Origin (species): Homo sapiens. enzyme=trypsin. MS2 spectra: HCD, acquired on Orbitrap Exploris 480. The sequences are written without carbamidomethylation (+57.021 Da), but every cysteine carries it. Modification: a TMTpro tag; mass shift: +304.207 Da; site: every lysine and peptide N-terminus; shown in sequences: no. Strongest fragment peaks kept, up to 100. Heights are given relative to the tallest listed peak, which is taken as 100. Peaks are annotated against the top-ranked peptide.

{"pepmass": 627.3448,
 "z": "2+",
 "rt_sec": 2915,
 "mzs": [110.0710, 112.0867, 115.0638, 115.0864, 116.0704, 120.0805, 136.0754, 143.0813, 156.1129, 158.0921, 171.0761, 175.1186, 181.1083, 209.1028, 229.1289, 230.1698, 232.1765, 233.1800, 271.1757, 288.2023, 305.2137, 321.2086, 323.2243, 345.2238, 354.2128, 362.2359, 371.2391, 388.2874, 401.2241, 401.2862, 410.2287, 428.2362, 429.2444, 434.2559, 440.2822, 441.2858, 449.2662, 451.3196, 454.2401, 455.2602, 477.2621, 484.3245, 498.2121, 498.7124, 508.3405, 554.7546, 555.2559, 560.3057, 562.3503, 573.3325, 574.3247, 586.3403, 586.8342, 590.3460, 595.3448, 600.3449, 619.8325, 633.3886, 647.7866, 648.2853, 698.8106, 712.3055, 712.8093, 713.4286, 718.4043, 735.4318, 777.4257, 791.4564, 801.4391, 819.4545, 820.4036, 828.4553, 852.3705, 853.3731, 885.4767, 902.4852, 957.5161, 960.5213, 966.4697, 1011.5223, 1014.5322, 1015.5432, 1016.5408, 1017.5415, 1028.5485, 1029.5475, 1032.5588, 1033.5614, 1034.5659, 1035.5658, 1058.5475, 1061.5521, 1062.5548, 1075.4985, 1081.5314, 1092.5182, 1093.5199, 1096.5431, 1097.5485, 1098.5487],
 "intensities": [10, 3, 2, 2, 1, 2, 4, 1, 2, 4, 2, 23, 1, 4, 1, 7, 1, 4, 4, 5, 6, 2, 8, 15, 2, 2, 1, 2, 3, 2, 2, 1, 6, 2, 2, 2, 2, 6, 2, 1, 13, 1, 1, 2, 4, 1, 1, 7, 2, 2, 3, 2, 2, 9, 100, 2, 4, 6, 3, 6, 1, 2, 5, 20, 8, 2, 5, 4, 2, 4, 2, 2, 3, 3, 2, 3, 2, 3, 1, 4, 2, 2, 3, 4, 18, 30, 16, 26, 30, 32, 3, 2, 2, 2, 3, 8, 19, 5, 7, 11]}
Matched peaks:
112.09 → immonium R-NH3
158.09 → y(1)-NH3
175.12 → y(1)
271.18 → y(2)-NH3
288.20 → y(2)
305.21 → cleaved tag
362.24 → b(1)
371.24 → y(3)-CH4SO
449.27 → a(2)
477.26 → b(2)
562.35 → a(3)
590.35 → b(3)
595.34 → p-CH4SO^2
600.34 → y(5)-CH4SO
713.43 → y(6)-CH4SO
718.40 → b(4)
777.43 → y(6)
791.46 → a(5)
801.44 → b(5)-H2O
819.45 → b(5)
828.46 → y(7)-CH4SO
902.49 → b(6)-CH4SO
1061.55 → b(7)-H2O
1062.55 → b(7)-H2O M+1
Best match: GDLQTM(+15.99)LR (90%)
Modified residues: oxidation on M6 | Formula: C46[13C]7H93N13[15N]2O17S | Monoisotopic mass: 1252.6770 Da | Bond coverage: 7 of 7 | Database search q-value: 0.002 | Protein: SUN domain-containing protein 1 (SUN1, O94901)